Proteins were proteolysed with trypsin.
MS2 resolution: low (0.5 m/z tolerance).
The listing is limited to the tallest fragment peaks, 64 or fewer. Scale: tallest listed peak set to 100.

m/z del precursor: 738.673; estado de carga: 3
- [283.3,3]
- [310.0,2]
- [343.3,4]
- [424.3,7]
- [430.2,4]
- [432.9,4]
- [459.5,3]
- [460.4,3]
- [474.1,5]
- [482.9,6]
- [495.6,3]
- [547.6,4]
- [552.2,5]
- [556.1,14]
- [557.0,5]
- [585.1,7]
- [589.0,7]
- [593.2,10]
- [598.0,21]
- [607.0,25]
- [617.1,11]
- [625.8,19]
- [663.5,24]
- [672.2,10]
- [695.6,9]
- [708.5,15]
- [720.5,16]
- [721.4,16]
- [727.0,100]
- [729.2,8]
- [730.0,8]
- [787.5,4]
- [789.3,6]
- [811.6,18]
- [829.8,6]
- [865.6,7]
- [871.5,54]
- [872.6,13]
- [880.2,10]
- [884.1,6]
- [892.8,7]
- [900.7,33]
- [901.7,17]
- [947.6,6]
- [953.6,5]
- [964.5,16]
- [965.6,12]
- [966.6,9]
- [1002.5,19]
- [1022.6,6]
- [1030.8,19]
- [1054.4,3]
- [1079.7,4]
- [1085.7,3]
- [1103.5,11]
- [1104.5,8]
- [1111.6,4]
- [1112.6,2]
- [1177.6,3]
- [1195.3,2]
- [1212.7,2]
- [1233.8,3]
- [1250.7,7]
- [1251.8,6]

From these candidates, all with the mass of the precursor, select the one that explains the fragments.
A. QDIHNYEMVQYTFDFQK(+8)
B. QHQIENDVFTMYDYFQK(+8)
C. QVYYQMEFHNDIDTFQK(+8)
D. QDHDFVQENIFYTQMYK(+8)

Choice B, QHQIENDVFTMYDYFQK(+8). Matching the b and y ions to the spectrum gives 6 for A, 23 for B, 5 for C and 2 for D.

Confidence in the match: 99%
Labelled peaks:
871.5  y6
607.0  b10++
663.5  b11-H2O++
598.0  b10-H2O++
1030.8  b16++
1002.5  y7
625.8  y9++
811.6  b13++
964.5  b8
708.5  y5
872.6  y6 13C
965.6  b8 13C
1103.5  y8
672.2  b11++
1104.5  y8 13C
865.6  b7
1250.7  y9
482.9  b8++
1251.8  y9 13C
552.2  y8++
1111.6  b9
430.2  y3
283.3  y2
1212.7  b10
1112.6  b9 13C